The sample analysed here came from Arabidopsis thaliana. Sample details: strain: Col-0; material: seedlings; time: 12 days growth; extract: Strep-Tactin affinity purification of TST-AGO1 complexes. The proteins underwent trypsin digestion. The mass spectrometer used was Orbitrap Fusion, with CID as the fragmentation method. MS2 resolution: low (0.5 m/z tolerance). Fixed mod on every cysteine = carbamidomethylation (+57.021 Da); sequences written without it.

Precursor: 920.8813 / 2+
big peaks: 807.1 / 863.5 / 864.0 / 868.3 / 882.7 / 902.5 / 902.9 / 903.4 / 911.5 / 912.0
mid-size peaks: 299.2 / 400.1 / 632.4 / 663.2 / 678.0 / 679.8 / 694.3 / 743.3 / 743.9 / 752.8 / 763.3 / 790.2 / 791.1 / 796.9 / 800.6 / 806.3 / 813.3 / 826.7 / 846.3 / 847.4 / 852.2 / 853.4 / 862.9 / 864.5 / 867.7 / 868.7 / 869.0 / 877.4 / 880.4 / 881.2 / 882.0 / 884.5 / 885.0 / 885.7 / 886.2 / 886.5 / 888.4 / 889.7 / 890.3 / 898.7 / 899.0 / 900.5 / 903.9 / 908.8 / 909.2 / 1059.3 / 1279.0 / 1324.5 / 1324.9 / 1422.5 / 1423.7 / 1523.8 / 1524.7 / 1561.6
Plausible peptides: {"(pyro)-QMICCCNKMDATTPK": "90%"}
Mods: cyclisation to pyroglutamate on the N-terminus | Share of listed intensity explained: 11% | Bond coverage: 4 of 14 | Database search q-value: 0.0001
Fragment ions: 632.4 -> y6; 743.3 -> y12^2+; 763.3 -> y7; 912.0 -> precursor-H2O^2+; 1324.5 -> b10